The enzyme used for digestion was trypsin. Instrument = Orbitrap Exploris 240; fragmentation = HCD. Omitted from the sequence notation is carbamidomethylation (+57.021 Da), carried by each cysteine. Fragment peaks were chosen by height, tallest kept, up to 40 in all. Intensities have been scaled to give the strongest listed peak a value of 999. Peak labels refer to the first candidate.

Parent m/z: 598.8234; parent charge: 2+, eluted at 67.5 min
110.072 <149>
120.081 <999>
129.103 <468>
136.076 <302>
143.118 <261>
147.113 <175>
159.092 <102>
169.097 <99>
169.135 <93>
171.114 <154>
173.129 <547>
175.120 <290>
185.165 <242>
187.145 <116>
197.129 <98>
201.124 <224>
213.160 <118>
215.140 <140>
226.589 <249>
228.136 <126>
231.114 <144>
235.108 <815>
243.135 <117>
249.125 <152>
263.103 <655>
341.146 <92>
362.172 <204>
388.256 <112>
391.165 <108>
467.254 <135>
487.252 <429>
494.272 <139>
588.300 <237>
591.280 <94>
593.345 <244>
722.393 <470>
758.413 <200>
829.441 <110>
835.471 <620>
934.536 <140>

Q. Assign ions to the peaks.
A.
- 175.120: y1 +R
- 494.272: y4 +TAF
- 593.345: y5 +V
- 722.393: y6 +E
- 835.471: y7 +L
- 934.536: y8 +V
- 263.103: b2 +DF
- 362.172: b3 +V
- 235.108: a2
- 185.165: int VL-28
- 213.160: int VL
- 215.140: int LE-28
- 243.135: int LE
- 120.081: imm F

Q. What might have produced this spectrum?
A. DFVLEVTAFR 99%
Further peaks fit a co-eluting peptide: SLFNEMLEAGLTPNEK [z=3] - y1 147.113, b2 201.124, y4 487.252, y5 588.300, b5 591.280, y8 829.441